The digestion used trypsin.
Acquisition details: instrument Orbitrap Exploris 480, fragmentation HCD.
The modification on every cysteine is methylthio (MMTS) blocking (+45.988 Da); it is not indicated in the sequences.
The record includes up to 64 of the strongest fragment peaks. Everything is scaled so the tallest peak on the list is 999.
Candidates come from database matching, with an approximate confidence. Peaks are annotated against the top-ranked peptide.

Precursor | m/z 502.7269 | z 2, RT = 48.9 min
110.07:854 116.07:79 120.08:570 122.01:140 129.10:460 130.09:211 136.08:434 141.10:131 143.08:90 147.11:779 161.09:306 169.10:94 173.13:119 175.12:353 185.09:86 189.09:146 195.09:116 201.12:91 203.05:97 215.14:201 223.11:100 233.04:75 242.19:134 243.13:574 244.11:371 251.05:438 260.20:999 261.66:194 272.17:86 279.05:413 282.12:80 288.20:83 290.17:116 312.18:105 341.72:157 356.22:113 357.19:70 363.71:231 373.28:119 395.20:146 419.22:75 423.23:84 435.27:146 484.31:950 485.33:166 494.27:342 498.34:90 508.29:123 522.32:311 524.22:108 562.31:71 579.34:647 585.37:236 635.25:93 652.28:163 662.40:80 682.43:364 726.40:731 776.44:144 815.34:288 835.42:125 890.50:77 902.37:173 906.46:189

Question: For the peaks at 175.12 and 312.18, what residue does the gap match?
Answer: Spacing 137.06 -> histidine (H), residue mass 137.06.

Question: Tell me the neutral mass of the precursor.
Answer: 1003.439 Da, the result of (m/z minus 1.00728) times 2.

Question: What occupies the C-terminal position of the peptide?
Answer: It is arginine (R).

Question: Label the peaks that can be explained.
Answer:
ion	m/z
y1	175.12
y2	312.18
y4	522.32
y4²⁺	261.66
y5	579.34
y5²⁺	290.17
y6	726.40
y6²⁺	363.71
b2	279.05
y5-NH3	562.31
y7-H2O²⁺	419.22
a1	122.01
a2	251.05
immonium H	110.07
immonium F	120.08

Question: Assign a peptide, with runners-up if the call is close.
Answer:
1. CEFGPLHR (prob. 99%)

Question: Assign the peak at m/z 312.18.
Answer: Ion y2 is the peak at m/z 312.18: the last 2 residues (HR), charge 1+.

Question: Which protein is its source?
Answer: Integrin subunit alpha 5 (Itga5, A0A8I6A7G7), residues 971 to 978.